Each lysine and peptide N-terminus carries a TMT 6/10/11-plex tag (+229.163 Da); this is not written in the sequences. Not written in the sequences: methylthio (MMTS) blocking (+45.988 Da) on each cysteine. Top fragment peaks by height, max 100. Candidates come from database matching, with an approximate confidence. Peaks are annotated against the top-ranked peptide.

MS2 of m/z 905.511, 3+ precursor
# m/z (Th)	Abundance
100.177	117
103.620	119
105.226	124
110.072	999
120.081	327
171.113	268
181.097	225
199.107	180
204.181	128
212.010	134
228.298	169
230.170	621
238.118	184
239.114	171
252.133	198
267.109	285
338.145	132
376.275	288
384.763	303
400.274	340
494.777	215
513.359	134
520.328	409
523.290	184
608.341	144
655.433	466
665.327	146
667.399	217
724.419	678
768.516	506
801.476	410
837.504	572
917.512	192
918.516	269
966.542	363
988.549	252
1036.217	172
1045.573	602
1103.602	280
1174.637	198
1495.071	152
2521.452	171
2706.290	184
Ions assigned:
110.072	imm. H
120.081	imm. F
171.113	internal IG
181.097	internal PT-H2O
199.107	internal PT
230.170	intact tag
239.114	internal HE-CO
267.109	internal HE
338.145	internal AHE
376.275	y1
400.274	b2
513.359	b3
520.328	y3
655.433	b5
667.399	y4
724.419	y5
768.516	b6
837.504	y6
917.512	b7
966.542	y7
988.549	b8
1045.573	b9
1103.602	y8
1174.637	y9
Peptide call: GLIAAICAGPTALLAHEIGFGSK
Estimated probability: 0.99
Alternatives: none found
Formula: C117[13C]8H206N28[15N]2O32S2
Matched intensity: 71%
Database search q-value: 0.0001
Protein: Parkinson disease protein 7 homolog (PARK7, A0A5F9CZX1)
Protein positions: 131-153
Neutral mass: 2713.511 Da

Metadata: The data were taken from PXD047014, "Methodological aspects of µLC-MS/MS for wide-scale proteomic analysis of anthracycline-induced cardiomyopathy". Sample: Oryctolagus cuniculus. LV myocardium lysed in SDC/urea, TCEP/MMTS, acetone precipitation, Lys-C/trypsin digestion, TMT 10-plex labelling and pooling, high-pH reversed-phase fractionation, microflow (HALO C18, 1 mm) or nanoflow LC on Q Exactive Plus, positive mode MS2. The sample: strain: New Zealand White; material: left ventricular myocardium; tmt channels: daunorubicin-treated and saline control, 3 animals each. The sample was digested using trypsin. How were the ions fragmented? By HCD.